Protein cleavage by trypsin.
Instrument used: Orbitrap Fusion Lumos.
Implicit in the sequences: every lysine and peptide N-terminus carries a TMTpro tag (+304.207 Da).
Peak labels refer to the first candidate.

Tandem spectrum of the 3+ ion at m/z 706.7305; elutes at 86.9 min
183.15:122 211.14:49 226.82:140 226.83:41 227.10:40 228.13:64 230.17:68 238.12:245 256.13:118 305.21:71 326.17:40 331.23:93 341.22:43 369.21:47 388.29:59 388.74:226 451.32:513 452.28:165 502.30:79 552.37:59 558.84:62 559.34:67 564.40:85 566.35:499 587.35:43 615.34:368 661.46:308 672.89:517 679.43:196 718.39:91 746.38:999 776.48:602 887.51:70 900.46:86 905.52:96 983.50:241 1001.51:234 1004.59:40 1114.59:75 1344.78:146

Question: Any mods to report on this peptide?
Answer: No, none.

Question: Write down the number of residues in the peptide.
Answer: The peptide has 13 residues.

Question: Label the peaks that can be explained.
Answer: 746.38 [b3+]; 776.48 [y4+]; 451.32 [y1+]; 566.35 [y2+]; 615.34 [b2+]; 238.12 [internal-PGT-H2O]; 983.50 [b6-H2O+]; 1001.51 [b6+]; 388.74 [y4++]; 679.43 [y3+]; 452.28 [b1+]; 183.15 [internal-PL-CO]; 256.13 [internal-PGT]; 905.52 [y5+]; 718.39 [a3+]; 900.46 [b5+]; 1114.59 [b7+]; 305.21 [tag ion]; 887.51 [y5-H2O+]; 559.34 [y7++]; 211.14 [internal-PL]; 369.21 [internal-PGTL]; 587.35 [a2+]; 326.17 [internal-VEP]; 227.10 [internal-EP]; 1004.59 [y6+]

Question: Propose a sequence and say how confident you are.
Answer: FYMPGTLVEPLDK
Chance of being right: 0.99
Could also be: none

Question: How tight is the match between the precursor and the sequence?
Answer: Theory gives m/z 706.7315; the error is then -1.5 ppm.

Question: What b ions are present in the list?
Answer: b1, b2, b3, b5, b6 and b7.

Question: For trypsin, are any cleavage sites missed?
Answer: No missed sites.

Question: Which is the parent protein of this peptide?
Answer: Metallo-beta-lactamase superfamily protein (Bd2387, Q6MKK1), residues 82 to 94.